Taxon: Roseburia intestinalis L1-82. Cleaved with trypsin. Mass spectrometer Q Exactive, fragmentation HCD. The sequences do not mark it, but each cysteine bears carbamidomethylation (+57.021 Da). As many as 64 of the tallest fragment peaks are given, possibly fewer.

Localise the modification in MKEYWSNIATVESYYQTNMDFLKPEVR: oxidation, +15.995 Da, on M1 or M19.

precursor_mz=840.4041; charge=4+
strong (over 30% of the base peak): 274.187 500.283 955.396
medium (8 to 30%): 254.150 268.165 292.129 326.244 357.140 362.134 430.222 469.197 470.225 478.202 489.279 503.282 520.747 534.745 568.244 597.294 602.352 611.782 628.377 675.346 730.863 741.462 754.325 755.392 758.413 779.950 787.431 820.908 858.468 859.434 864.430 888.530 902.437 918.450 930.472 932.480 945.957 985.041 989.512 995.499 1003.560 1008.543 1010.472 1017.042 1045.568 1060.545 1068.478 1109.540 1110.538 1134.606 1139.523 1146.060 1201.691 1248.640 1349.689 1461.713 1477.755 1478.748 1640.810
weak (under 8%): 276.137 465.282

y13²⁺ at 820.908, b7 at 955.396 and y11 at 1349.689 will fit M1 but will not fit M19. Assigned site M1: M[Oxidation]KEYWSNIATVESYYQTNMDFLKPEVR.

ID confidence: high
Peak labels: y2 (274.187), y4 (500.283), y5 (628.377), y6 (741.462), y7 (888.530), y8 (1003.560), y9 (1134.606), y10 (1248.640), y11 (1349.689), y11²⁺ (675.346), y12 (1477.755), y13 (1640.810), y13²⁺ (820.908), y14²⁺ (902.437), y15²⁺ (945.957), y16²⁺ (1010.472), y18²⁺ (1110.538), y19²⁺ (1146.060), b2 (276.137), b4 (568.244), b5 (754.325), b7 (955.396), b7²⁺ (478.202), b8 (1068.478), b8²⁺ (534.745), b9 (1139.523), y12-NH3²⁺ (730.863), b7-H2O²⁺ (469.197), b10-H2O²⁺ (611.782), internal-YQ (292.129), y12 13C (1478.748)